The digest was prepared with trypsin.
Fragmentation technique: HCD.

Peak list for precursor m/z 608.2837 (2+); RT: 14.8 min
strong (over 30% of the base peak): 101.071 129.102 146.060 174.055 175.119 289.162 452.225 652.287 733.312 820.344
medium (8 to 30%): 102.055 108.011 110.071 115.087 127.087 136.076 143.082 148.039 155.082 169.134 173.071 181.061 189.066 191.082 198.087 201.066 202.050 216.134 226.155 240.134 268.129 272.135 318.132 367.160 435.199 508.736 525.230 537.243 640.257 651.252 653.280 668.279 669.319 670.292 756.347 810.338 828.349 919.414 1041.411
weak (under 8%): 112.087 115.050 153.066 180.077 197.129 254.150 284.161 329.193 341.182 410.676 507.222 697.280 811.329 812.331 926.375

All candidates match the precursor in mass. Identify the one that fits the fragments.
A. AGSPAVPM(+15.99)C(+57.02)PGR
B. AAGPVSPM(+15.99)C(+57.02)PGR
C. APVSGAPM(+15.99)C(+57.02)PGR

Result: B, AAGPVSPM(+15.99)C(+57.02)PGR.

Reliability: fairly high
Not ruled out: AAGPVSP(+15.99)MC(+57.02)PGR (very low)
Matched peaks for the leading candidate: imm. R-NH3 112.087, a2 115.087, b2 143.082, y1 175.119, y3 329.193, y6(2+) 367.160, y7(2+) 410.676, y9(2+) 508.736, y10(2+) 537.243, y6-CH4SO 669.319, y6 733.312, y7-CH4SO 756.347, y7 820.344, y8 919.414